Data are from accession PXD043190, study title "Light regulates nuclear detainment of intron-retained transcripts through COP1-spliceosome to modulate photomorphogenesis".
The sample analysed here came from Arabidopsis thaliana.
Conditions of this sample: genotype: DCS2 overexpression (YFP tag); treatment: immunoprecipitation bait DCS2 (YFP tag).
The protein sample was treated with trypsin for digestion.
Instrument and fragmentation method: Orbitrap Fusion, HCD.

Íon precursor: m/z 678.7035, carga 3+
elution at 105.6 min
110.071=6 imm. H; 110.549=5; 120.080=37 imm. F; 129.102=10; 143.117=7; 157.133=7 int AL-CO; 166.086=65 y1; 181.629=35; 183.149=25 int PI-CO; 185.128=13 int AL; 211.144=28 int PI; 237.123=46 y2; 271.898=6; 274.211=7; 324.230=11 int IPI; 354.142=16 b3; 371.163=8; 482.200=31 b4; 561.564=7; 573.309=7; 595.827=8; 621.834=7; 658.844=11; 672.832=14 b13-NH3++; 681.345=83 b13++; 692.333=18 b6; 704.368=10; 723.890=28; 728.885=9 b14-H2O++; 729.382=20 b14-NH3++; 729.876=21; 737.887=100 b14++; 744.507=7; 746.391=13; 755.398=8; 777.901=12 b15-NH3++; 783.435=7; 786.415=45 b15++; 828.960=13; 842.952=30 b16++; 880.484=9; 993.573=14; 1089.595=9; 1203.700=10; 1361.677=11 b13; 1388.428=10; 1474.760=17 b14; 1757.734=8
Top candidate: TDHQPIKEGALGNIPIIAF
Conf.: confident
Next best: none in contention
Modified residues: none
Formula: C93H148N24O27
Calculated mass: 2033.0946 Da
Explained intensity: 69%
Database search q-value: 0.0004
Precursor neutral mass: 2033.089 Da
Termini: one end was not made by the enzyme
Order not shown by the fragments: T1-H3, P5-I6, K7-N13